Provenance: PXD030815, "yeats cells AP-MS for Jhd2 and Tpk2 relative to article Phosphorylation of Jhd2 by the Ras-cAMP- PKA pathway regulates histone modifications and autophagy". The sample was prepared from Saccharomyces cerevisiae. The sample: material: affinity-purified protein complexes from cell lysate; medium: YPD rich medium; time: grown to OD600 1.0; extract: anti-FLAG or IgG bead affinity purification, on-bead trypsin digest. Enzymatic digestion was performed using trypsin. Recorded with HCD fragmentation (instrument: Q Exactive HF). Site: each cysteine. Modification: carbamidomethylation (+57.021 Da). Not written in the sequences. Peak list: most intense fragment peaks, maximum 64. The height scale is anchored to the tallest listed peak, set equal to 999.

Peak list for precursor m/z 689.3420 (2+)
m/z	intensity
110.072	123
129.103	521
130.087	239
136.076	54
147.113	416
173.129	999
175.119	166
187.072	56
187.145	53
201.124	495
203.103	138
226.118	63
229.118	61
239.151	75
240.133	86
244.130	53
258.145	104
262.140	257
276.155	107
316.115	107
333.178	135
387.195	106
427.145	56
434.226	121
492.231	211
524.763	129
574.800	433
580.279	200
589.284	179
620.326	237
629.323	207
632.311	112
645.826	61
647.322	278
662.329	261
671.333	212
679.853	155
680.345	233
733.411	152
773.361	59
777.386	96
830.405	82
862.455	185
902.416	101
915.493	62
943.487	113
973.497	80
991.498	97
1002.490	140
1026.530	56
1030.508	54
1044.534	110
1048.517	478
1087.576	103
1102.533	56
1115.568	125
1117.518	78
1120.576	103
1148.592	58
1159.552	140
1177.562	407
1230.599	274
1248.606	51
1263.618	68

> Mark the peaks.
y1 = 147.113 | y2 = 276.155 | y4 = 492.231 | y5 = 620.326 | y6 = 733.411 | y7 = 862.455 | y8 = 991.498 | y9 = 1048.517 | y9^2 = 524.763 | y10 = 1177.562 | y10^2 = 589.284 | y11^2 = 645.826 | b2 = 201.124 | b10 = 1102.533 | y1-H2O = 129.103 | y1-NH3 = 130.087 | y2-H2O = 258.145 | y9-H2O = 1030.508 | y10-H2O = 1159.552 | y10-H2O^2 = 580.279 | a2 = 173.129 | internal EG = 187.072 | internal EGE = 316.115

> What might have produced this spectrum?
SLEGEEIKSEEK
P(correct): 99%